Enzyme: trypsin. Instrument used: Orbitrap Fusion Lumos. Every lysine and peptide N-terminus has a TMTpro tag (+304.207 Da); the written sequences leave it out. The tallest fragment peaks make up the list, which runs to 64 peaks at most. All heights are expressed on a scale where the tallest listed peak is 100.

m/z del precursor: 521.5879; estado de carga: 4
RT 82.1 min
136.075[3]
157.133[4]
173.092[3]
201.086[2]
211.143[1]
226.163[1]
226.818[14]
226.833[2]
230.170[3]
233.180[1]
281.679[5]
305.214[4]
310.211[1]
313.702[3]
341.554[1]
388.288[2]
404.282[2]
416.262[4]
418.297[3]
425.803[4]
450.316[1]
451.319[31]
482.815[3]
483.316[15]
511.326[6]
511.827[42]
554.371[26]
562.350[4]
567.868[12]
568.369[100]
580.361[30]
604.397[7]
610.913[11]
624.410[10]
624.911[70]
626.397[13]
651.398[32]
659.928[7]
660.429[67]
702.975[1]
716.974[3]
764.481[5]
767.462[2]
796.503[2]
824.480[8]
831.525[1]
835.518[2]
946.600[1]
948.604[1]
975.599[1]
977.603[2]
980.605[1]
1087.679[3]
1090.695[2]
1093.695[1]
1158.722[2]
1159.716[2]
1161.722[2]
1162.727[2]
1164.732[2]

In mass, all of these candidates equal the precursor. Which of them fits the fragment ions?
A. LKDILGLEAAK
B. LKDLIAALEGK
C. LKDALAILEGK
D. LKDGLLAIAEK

LKDGLLAIAEK, choice D.

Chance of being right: 0.99
Interpreted peaks:
mz,ion
173.092,int(AE-CO)
201.086,int(AE)
226.163,y1(2+)
281.679,y2-H2O(2+)
305.214,cleaved tag
418.297,b1
425.803,b2(2+)
451.319,y1
483.316,b3(2+)
511.827,b4(2+)
562.350,y2-H2O
568.369,b5(2+)
580.361,y2
624.911,b6(2+)
651.398,y3
660.429,b7(2+)
716.974,b8(2+)
764.481,y4
835.518,y5
948.604,y6